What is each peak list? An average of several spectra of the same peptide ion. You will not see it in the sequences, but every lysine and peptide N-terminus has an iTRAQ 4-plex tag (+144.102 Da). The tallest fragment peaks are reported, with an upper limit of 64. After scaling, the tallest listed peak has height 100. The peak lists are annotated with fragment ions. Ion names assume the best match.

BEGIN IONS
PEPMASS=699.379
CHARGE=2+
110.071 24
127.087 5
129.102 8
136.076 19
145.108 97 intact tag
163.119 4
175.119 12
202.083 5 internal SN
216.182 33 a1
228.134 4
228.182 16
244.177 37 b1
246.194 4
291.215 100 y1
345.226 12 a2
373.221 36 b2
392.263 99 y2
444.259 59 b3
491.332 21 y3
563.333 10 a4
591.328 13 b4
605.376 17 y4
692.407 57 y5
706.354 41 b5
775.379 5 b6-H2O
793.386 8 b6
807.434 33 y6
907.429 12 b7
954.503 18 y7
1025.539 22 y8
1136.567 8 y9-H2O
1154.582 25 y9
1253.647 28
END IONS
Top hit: VEAFDSNVTK [99%]
Modified residues: only the fixed ones; Elemental formula: C56[13C]6H100N14[15N]2O20; Cleavages seen: 9 of 9; Order not shown by the fragments: none

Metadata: The sample is from Plasmodium falciparum. Fragmentation type: HCD.